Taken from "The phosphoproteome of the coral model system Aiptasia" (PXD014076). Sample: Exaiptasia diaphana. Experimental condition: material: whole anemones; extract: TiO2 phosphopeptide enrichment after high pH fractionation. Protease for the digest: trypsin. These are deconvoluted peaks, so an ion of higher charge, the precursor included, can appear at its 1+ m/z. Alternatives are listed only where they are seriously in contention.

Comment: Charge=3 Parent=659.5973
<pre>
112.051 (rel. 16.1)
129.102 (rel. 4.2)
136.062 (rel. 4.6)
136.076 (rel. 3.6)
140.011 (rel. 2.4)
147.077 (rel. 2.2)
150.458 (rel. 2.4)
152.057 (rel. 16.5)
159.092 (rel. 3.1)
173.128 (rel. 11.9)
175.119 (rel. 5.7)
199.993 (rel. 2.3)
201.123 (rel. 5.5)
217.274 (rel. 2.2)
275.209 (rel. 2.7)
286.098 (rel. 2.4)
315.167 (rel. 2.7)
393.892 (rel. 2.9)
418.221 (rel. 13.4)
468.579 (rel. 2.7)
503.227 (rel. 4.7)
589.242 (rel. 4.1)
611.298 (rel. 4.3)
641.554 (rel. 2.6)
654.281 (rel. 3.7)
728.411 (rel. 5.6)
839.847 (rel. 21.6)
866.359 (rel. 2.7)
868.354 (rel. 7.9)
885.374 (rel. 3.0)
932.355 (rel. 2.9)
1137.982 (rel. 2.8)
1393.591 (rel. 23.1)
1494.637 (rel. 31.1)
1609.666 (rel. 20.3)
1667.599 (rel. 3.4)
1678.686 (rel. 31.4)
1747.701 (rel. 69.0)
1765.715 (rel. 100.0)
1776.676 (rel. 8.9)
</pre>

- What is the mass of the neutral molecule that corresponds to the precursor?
  It is 1975.770 Da, since (m/z − 1.00728) × 3 gives that value.

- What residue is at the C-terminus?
  Arginine, written R.

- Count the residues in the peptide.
  Residue count: 16.

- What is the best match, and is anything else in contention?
  LSS[Phospho]DTSWDRNDSDGWR - fairly confident, 90%

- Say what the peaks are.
  W immonium (159.092), a2 (173.128), y1 (175.119), b2 (201.123), y3 (418.221), y8^2+ (503.227), y14-98^2+ (839.847), y15^2+ (932.355), y11 (1393.591), y12 (1494.637), y13 (1609.666), y14-98 (1678.686), y15-98 (1765.715), y14 (1776.676)